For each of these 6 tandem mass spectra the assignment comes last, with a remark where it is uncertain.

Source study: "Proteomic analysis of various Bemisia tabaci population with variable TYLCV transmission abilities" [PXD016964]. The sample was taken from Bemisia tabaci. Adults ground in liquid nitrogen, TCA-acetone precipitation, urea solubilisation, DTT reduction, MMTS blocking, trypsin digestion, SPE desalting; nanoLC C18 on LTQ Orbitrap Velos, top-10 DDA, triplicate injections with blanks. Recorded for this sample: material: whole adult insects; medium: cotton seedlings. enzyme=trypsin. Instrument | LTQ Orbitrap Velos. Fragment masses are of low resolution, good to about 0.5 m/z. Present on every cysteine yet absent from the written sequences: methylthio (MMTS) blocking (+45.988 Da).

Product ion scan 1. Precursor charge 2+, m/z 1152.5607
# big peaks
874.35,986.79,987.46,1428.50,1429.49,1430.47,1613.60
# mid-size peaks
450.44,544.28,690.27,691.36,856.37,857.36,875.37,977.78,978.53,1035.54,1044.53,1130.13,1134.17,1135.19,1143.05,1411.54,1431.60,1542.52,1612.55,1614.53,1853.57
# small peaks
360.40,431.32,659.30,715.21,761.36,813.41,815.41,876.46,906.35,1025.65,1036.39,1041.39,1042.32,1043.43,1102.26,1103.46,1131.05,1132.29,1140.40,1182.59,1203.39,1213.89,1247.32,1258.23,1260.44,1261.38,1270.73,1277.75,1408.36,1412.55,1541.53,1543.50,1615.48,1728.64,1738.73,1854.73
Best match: SKDPFDALPAGTFN[Deamidated]FEDFKR at M+1 (90%)
Theoretical neutral mass: 2302.0906 Da; Bond coverage: 9 of 19; Observed mass: 2303.107 Da (M+1 peak)
Peaks accounted for: b6 (690.27), b6 M+1 (691.36), y12^2+ (715.21), b7 (761.36), b8 (874.35), y17-H2O^2+ (977.78), y17^2+ (986.79), y18^2+ (1044.53), precursor-H2O^2+ (1143.05), b12-H2O (1182.59), y10 (1261.38), y12-H2O (1411.54), y12 (1429.49), y12 M+1 (1430.47), y13 (1542.52), y13 M+1 (1543.50), y14 (1613.60), y14 M+1 (1614.53), y15 (1728.64), b16 (1738.73), b17 (1853.57), b17 M+1 (1854.73)

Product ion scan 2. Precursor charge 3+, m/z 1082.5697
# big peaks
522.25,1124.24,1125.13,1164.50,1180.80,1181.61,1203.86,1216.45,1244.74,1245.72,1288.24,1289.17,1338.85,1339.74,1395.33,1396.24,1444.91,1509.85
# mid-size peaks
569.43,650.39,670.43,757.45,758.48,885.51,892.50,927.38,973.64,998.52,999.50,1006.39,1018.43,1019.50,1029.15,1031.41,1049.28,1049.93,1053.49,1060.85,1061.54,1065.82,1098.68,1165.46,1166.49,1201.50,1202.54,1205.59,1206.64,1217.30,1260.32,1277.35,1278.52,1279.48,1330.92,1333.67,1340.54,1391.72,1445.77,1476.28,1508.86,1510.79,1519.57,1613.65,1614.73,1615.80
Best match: VKEVITSGALVSDDLVVELISANLEKPECK at M+1 (90%) / VKEVITSGALVSDDLVVELISAN[Deamidated]LEKPECK (5%)
Either deamidation, or the instrument picked a heavier isotope.
Theoretical neutral mass: 3243.6982 Da; Bond coverage: 17 of 29; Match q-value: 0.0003; Observed mass: 3244.687 Da (M+1 peak)
Peaks accounted for, assuming the first: y4 (522.25), b5 (569.43), y5 or b13^2+ (650.39), b6 (670.43), b7 (757.45), b9 (885.51), y7 (892.50), y17^2+ (973.64), b10 (998.52), b10 M+1 (999.50), y8 (1006.39), y18^2+ (1031.41), y29^3+ (1049.28), y20^2+ (1124.24), y10 (1164.50), y10 M+1 (1165.46), y21^2+ (1180.80), y22^2+ (1216.45), y23^2+ (1244.74), y11 (1277.35), y24^2+ (1288.24), y25^2+ (1338.85), y26^2+ (1395.33), y27^2+ (1444.91), y13 (1519.57)

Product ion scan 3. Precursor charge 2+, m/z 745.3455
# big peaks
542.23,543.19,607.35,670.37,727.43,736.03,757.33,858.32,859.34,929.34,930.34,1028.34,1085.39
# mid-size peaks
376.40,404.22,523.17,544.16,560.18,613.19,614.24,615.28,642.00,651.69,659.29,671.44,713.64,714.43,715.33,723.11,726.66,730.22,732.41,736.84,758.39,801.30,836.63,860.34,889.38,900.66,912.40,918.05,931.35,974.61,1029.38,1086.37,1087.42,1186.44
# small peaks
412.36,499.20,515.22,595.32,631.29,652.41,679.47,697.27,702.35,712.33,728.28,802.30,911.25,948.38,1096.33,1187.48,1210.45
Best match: MGNTGVATSFFNDK at M+1 (99%)
Theoretical neutral mass: 1487.6715 Da; Bond coverage: 8 of 13; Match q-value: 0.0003; Observed mass: 1488.676 Da (M+1 peak)
Peaks accounted for: b4 (404.22), y4 (523.17), b6-H2O (542.23), y10^2+ or b6-NH3 (543.19), b6 (560.18), b7-H2O (613.19), b7-NH3 (614.24), b7-NH3 M+1 (615.28), b7 (631.29), y5 (670.37), y5 M+1 (671.44), b8-H2O (714.43), b8-NH3 (715.33), b8 (732.41), precursor-H2O^2+ (736.03), y6 (757.33), y6 M+1 (758.39), b9-H2O (801.30), y7 (858.32), y7 M+1 (859.34), y8-NH3 (912.40), y8 (929.34), y8 M+1 (930.34), b10-H2O (948.38), y9 (1028.34), y9 M+1 (1029.38), y10 (1085.39), y10 M+1 (1086.37), b11-NH3 (1096.33), y11 (1186.44), y11 M+1 (1187.48), b12-NH3 (1210.45)

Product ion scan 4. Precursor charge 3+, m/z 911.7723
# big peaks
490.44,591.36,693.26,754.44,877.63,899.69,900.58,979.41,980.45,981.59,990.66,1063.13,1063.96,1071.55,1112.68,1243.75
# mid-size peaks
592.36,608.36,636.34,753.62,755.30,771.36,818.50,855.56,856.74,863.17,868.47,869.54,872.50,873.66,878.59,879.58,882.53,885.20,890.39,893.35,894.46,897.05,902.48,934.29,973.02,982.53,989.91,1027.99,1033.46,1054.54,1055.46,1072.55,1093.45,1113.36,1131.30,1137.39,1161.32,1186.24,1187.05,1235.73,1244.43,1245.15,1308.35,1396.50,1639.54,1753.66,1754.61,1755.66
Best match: VFDFVYYYEGIDKNPQYPFATR at M+1 (99%)
Theoretical neutral mass: 2731.2959 Da; Bond coverage: 13 of 21; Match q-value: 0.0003; Observed mass: 2732.295 Da (M+1 peak)
Peaks accounted for: y8^2+ (490.44), y5 (591.36), y5 M+1 (592.36), b5 (608.36), y6 (754.44), y6 M+1 (755.30), b6 (771.36), y14^2+ (818.50), b14-H2O^2+ (868.47), y21-H2O^3+ (872.50), b14^2+ (877.63), y7 (882.53), b7 (934.29), y8 (979.41), y8 M+1 (980.45), y16^2+ (981.59), b16^2+ (989.91), y17^2+ (1063.13), b17^2+ (1071.55), y9 (1093.45), y18^2+ (1112.68), y19^2+ (1186.24), y20^2+ (1243.75), b11 (1396.50), b13 (1639.54), b14 (1753.66), b14 M+1 (1754.61)

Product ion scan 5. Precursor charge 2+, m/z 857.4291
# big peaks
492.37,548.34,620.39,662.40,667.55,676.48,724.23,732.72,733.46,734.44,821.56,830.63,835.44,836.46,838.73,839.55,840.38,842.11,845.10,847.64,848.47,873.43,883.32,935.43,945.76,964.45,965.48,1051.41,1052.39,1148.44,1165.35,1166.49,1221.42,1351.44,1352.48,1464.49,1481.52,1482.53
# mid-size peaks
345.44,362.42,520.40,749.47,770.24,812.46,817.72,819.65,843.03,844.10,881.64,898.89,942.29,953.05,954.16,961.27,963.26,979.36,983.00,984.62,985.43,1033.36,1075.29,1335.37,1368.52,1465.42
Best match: TFLWNSETNQFLGR at M+1 (99%)
Theoretical neutral mass: 1711.8318 Da; Bond coverage: 11 of 13; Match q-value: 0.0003; Observed mass: 1712.844 Da (M+1 peak)
Peaks accounted for: y4 (492.37), b4 (548.34), y5 (620.39), b5 (662.40), y11^2+ (676.48), y12^2+ (732.72), y6 (734.44), b6 (749.47), y7 (835.44), y7 M+1 (836.46), precursor-H2O^2+ (847.64), b8-H2O (961.27), y8 (964.45), y8 M+1 (965.48), b8 (979.36), y9-H2O (1033.36), y9 (1051.41), y9 M+1 (1052.39), b9-H2O (1075.29), y10-NH3 (1148.44), y10 (1165.35), y10 M+1 (1166.49), b10 (1221.42), y11 (1351.44), y11 M+1 (1352.48), b11 (1368.52), y12 or b12-NH3 (1464.49), b12 (1481.52), b12 M+1 (1482.53)

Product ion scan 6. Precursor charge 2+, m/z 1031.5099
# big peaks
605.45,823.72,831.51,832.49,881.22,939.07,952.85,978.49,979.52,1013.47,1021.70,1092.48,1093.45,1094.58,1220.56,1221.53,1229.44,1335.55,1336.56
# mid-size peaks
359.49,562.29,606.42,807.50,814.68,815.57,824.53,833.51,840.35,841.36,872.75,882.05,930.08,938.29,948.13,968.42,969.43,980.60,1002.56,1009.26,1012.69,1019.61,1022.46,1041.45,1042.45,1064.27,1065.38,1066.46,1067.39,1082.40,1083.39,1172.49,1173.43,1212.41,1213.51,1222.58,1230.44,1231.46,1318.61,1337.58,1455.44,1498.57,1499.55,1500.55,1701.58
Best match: ALDDFYDKNFPEFVALR at M+2 (75%) / ALDDFYDKN[Deamidated]FPEFVALR at M+1 (20%)
Either deamidation, or the instrument picked a heavier isotope.
Observed mass: 2061.005 Da (M+2 peak)
Peaks accounted for, assuming the first: b5 (562.29), y5 (605.45), y5 M+1 (606.42), y13^2+ (823.72), y7 (831.51), y7 M+1 (832.49), b7 (840.35), b7 M+1 (841.36), y14^2+ (881.22), y15^2+ (938.29), b8 (968.42), b8 M+1 (969.43), y8 (978.49), y8 M+1 (979.52), precursor-H2O^2+ (1021.70), b9-H2O (1064.27), b9 (1082.40), b9 M+1 (1083.39), y9 (1092.48), y9 M+1 (1093.45), b10-NH3 (1212.41), y10 (1220.56), y10 M+1 (1221.53), b10 (1229.44), b10 M+1 (1230.44), y11-NH3 (1318.61), y11 (1335.55), y11 M+1 (1336.56), b12 (1455.44), y12 (1498.57), y12 M+1 (1499.55), b14 (1701.58)